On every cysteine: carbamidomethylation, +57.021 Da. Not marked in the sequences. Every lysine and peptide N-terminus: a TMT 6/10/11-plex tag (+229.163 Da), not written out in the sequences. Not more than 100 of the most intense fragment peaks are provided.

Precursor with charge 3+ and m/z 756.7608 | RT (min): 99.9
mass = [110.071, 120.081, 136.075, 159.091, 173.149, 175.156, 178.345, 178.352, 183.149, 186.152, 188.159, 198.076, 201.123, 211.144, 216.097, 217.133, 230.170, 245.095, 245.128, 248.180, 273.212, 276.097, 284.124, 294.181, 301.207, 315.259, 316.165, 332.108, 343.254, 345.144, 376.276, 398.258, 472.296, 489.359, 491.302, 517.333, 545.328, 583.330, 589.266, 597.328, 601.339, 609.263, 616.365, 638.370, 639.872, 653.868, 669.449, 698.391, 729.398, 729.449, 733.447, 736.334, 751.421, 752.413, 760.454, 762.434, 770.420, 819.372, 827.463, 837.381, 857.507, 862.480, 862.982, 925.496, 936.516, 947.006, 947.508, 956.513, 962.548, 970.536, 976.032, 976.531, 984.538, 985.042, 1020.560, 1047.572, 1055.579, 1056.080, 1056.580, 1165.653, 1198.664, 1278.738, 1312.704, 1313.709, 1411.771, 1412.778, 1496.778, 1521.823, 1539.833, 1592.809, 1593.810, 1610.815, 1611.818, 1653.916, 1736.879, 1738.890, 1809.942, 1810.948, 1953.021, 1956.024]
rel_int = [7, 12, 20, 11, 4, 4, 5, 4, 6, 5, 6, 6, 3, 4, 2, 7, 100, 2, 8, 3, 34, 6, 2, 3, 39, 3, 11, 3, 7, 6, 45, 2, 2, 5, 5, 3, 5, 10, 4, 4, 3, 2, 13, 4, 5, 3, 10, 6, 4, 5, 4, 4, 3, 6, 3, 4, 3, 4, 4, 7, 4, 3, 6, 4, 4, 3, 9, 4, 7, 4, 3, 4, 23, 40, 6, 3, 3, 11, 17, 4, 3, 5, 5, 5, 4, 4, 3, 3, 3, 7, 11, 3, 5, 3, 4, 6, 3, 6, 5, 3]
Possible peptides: unidentified
Measured neutral mass: 2267.261 Da

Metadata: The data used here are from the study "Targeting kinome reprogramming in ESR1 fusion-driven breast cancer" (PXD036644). Organisms in this study: Homo sapiens and Mus musculus. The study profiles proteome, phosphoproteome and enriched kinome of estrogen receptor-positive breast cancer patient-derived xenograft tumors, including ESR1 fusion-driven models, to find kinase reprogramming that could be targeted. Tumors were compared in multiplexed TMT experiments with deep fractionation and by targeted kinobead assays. Sample details: material: patient-derived xenograft tumor; clinical group: ER-positive breast cancer; fraction: 04. Cleaved with trypsin. Peptides were fragmented with HCD and the spectra were recorded on LTQ Orbitrap.